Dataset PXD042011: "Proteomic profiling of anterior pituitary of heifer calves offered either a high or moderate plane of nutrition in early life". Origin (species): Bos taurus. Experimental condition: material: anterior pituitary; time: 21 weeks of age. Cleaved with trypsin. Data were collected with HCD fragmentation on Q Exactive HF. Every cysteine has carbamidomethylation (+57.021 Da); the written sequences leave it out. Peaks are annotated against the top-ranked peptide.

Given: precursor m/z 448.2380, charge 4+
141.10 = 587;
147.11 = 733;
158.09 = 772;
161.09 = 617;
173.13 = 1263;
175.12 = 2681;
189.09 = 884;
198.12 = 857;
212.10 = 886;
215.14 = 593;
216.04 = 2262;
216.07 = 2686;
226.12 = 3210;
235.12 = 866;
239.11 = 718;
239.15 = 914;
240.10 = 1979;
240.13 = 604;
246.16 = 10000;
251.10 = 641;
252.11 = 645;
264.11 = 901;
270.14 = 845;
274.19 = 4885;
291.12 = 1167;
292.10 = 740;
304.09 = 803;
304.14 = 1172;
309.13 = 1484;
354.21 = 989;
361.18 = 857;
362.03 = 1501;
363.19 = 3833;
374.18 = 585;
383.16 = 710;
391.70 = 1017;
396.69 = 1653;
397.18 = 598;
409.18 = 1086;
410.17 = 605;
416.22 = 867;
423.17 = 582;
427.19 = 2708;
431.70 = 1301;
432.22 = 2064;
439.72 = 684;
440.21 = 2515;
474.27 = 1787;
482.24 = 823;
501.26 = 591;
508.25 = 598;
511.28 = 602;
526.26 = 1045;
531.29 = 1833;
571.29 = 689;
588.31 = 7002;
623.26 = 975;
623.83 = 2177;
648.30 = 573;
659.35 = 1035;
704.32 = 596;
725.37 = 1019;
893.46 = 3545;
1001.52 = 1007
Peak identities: y1 +R at 175.12; y2 +A at 246.16; y3 +D at 361.18; y4 +A at 432.22; y5 +V at 531.29; y6 +Q at 659.35; y8 +PH at 893.46; y9^2+ +K at 511.28; y11^2+ +PQ at 623.83; y11^3+ at 416.22; y1-17 at 158.09; b2-18 at 239.11; b2-17 at 240.10; b4-18 at 427.19; b5-18 at 526.26; int. PQK at 354.21
Suggested sequence: QQSTVPQKPHQVADAR
P(correct): 0.99
Modified residues: none; Formula: C75H124N26O25; Calculated monoisotopic mass: 1788.9231 Da; Mass error: -0.1 ppm; Matched intensity: 35%; Bond coverage: 9 of 15; From protein: Polymerase delta-interacting protein 3 (POLDIP3, A7YW33); Protein positions: 103-118; Measured neutral mass: 1788.923 Da; Stretches of unproven order: Q1-V5, P6-Q7, P9-H10